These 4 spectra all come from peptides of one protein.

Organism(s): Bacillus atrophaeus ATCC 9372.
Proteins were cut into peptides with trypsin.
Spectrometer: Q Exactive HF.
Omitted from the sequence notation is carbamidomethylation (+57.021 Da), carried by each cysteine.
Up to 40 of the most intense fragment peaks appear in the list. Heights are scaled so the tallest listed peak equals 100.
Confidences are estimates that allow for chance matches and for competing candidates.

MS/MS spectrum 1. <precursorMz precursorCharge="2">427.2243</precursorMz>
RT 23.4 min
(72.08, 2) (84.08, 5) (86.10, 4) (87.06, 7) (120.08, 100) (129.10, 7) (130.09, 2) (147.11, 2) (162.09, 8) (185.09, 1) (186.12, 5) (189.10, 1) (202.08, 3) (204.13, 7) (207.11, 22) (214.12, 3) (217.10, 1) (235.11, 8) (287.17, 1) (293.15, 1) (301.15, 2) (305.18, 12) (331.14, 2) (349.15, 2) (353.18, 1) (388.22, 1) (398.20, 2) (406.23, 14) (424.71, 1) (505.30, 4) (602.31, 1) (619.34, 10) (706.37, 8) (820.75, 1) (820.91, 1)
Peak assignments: 147.11: y1+ +K; 204.13: y2+ +G; 305.18: y3+ +T; 406.23: y4+ +T; 505.30: y5+ +V; 619.34: y6+ +N; 706.37: y7+ +S; 235.11: b2+ +FS; 349.15: b3+ +N; 129.10: y1-H2O+; 130.09: y1-NH3+; 186.12: y2-H2O+; 287.17: y3-H2O+; 388.22: y4-H2O+; 602.31: y6-NH3+; 217.10: b2-H2O+; 331.14: b3-H2O+; 207.11: a2+; 202.08: int SN; 214.12: int NV; 72.08: imm(V); 84.08: imm(K-NH3); 87.06: imm(N); 120.08: imm(F)
Assignment: FSNVTTGK
Match probability: 99%
Next best: none close

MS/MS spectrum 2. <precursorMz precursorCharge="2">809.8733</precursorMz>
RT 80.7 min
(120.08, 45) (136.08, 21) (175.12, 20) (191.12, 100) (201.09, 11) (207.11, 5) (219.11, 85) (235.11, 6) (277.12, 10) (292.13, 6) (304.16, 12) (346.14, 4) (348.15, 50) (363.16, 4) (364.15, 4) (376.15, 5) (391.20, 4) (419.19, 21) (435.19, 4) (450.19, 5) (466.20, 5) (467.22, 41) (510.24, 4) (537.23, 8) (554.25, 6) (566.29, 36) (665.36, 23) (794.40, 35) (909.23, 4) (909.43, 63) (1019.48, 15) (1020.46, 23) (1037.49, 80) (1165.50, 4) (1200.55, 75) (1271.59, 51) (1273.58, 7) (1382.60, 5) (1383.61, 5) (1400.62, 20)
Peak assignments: 175.12: y1+ +R; 304.16: y2+ +E; 467.22: y3+ +Y; 566.29: y4+ +V; 665.36: y5+ +V; 794.40: y6+ +E; 909.43: y7+ +D; 1037.49: y8+ +Q; 1200.55: y9+ +Y; 1271.59: y10+ +A; 1400.62: y11+ +E; 219.11: b2+ +AF; 348.15: b3+ +E; 419.19: b4+ +A; 450.19: y3-NH3+; 1019.48: y8-H2O+; 1020.46: y8-NH3+; 510.24: y8-H2O++; 1383.61: y11-NH3+; 191.12: a2+; 391.20: a4+; 201.09: int EA; 207.11: int AY-CO; 235.11: int AY; 277.12: int FE; 292.13: int YQ; 346.14: int EAY-H2O; 363.16: int AYQ; 364.15: int EAY; 120.08: imm(F); 136.08: imm(Y)
Assignment: AFEAYQDEVVYER
Match probability: 99%
Next best: none close

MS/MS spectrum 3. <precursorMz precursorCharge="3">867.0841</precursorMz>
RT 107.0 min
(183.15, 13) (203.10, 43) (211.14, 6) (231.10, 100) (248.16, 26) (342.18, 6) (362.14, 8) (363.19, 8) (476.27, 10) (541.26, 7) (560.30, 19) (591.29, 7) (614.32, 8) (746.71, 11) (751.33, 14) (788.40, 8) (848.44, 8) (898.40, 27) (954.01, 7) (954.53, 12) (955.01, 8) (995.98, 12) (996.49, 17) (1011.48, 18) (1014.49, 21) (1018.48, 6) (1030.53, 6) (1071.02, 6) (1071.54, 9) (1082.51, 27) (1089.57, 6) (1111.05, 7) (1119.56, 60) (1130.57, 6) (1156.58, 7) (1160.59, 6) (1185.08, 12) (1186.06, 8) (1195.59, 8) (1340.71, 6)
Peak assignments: 248.16: y2+ +TK; 363.19: y3+ +D; 476.27: y4+ +I; 591.29: y5+ +D; 751.33: y6+ +C; 898.40: y7+ +F; 1011.48: y8+ +L; 1082.51: y9+ +A; 1195.59: y10+ +I; 1014.49: y17++; 1071.02: y18++ +I; 1119.56: y19++ +P; 746.71: y19+++; 1185.08: y20++ +M; 231.10: b2+ +TE; 362.14: b3+ +M; 1111.05: y19-NH3++; 995.98: b17-H2O++; 203.10: a2+; 183.15: int PI-CO; 211.14: int PI; 342.18: int MPI; 541.26: int PISQD; 996.49: b17-H2O++ iso1
Assignment: TEMPISQDMKDKIALFCDIDTK
Match probability: 99%
Next best: none close

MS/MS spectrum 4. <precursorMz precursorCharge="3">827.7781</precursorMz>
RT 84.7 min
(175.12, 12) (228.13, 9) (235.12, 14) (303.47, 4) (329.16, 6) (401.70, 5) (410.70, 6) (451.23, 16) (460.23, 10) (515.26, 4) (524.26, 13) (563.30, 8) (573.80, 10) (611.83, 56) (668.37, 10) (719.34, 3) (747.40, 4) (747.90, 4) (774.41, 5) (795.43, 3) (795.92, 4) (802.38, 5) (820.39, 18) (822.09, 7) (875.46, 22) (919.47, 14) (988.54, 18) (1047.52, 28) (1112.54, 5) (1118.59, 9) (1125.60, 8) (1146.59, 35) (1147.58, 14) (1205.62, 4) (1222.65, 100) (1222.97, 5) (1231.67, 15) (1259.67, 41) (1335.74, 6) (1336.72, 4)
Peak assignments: 175.12: y1+ +R; 774.41: y6+; 875.46: y7+ +T; 988.54: y8+ +I; 1125.60: y9+ +H; 563.30: y9++; 1222.65: y10+ +P; 611.83: y10++; 1335.74: y11+ +I; 668.37: y11++; 329.16: b3+ +RGD; 719.34: b7+; 820.39: b8+ +T; 410.70: b8++; 919.47: b9+ +V; 460.23: b9++; 1047.52: b10+ +Q; 524.26: b10++; 1146.59: b11+ +V; 573.80: b11++; 1259.67: b12+ +I; 747.40: b14++ +PH; 1205.62: y10-NH3+; 802.38: b8-H2O+; 401.70: b8-H2O++; 451.23: b9-H2O++; 515.26: b10-H2O++; 795.43: b15-NH3++; 1118.59: a11+; 822.09: precursor-NH3+++; 228.13: int VQ; 235.12: int PH; 747.90: b14++ iso1; 795.92: b15-NH3++ iso1
Assignment: RGDYLGGTVQVIPHITNELKDR
Match probability: 99%
Next best: none close

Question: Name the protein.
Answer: CTP synthase (pyrG, A0ABN3ZDM4).

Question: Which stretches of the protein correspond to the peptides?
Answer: FSNVTTGK (86-93), RGDYLGGTVQVIPHITNELKDR (104-125), TEMPISQDMKDKIALFCDIDTK (213-234), AFEAYQDEVVYER (446-458).

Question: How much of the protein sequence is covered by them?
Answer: The protein has 535 residues and they cover 65 of them (12%).